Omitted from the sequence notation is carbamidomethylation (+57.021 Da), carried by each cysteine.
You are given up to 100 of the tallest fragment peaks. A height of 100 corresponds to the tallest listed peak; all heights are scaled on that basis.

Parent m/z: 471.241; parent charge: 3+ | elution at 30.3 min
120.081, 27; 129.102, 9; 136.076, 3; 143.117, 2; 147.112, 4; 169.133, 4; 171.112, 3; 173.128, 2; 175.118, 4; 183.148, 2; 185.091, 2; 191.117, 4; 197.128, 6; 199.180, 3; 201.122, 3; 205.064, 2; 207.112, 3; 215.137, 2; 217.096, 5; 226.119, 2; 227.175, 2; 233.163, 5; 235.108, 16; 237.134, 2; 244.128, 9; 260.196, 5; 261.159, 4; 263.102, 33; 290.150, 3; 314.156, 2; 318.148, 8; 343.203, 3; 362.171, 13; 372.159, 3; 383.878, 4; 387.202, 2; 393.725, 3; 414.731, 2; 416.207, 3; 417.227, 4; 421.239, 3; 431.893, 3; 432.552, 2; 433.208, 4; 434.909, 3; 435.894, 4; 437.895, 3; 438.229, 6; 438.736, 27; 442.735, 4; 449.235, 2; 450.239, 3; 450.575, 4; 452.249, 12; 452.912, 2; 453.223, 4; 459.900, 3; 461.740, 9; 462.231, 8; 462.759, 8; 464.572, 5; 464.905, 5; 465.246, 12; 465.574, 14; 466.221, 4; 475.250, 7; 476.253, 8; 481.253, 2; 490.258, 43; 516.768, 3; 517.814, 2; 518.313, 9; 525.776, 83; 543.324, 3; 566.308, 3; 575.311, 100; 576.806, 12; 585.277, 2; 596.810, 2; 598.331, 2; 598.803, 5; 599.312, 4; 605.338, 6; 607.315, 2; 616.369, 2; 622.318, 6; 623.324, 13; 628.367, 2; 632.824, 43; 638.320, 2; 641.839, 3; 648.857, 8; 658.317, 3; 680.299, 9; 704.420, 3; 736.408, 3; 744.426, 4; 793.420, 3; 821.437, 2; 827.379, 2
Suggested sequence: FDVAGTAFHYKR - 99%
Chemical formula: C66H94N18O17
Monoisotopic mass: 1410.7044 Da
Share of listed intensity explained: 50%
Residues whose order the peaks leave open: G5-T6, A7-K11
Fragment ions:
120.081,immonium F
136.076,immonium Y
143.117,VA-CO internal
171.112,VA internal
175.118,y1
235.108,a2
263.102,b2
362.171,b3
383.878,y10³⁺
433.208,b4
481.253,y8-H2O²⁺
490.258,y8²⁺
516.768,y9-H2O²⁺
525.776,y9²⁺
566.308,y10-H2O²⁺
575.311,y10²⁺
632.824,y11²⁺
821.437,y6

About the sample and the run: Sample conditions: run type: standard. Fragmentation method: HCD. The peptides are synthetic standards.